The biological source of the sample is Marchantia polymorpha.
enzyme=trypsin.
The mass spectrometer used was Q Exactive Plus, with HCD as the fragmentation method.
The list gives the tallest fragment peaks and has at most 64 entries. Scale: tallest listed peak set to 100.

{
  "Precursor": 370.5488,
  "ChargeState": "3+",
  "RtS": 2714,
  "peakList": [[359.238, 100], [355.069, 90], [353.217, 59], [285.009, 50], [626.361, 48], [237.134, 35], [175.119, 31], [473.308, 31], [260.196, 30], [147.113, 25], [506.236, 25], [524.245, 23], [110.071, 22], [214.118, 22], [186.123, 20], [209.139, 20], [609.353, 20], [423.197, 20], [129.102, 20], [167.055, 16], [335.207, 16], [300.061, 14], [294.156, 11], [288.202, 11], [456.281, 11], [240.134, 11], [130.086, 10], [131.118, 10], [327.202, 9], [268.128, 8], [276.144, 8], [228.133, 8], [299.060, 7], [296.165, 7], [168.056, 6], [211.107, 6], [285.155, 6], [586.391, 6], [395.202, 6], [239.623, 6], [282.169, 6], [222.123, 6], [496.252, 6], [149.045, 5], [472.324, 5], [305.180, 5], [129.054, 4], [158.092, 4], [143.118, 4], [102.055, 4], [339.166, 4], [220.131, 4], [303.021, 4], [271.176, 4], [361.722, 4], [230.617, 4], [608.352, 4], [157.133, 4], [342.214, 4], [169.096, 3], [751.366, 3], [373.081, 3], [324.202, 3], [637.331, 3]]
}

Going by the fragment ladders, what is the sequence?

The precursor has m/z 370.5488 and charge 3+, which gives a neutral mass of 1108.625 Da.

y series read C-terminus first; origin at water plus a proton (19.018):
y1 147.113: +128.095 = K
y2 260.196: +113.083 = L/I
y4 473.308: +213.112 = a gap that could be G + R, or N + V
y5 586.391: +113.083 = L/I
MH+ - last y ion: 523.24 = a gap that this step does not resolve

b series, read from the N-terminus, beginning at a proton (1.007):
b2 237.134: +236.127 = a gap that could be H + V
b3 294.156: +57.022 = G
b4 423.197: +129.041 = E
b5 524.245: +101.048 = T
b6 637.331: +113.086 = L/I
b7 751.366: +114.035 = N
From the end of the b ladder to the whole peptide (MH+, less water): 340.26 = a gap that this step does not resolve

The complement of y 260.196 lies 99.08 from b 751.366: V

From these steps alone: [236.127]GETLNVLK. Mass does not tell L from I, so L stands for either.

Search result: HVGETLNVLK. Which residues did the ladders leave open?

Gap 236.127 -> HV (236.127)
Peptide mass: 1108.624 Da (calculated).

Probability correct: 0.99
Labelled peaks: 147.113 = y1, 260.196 = y2, 473.308 = y4, 586.391 = y5, 237.134 = b2, 294.156 = b3, 423.197 = b4, 524.245 = b5, 637.331 = b6, 751.366 = b7, 129.102 = y1-H2O, 130.086 = y1-NH3, 456.281 = y4-NH3, 276.144 = b3-H2O, 506.236 = b5-H2O, 209.139 = a2, 395.202 = a4, 496.252 = a5, 327.202 = internal LNV, 102.055 = imm. E, 110.071 = imm. H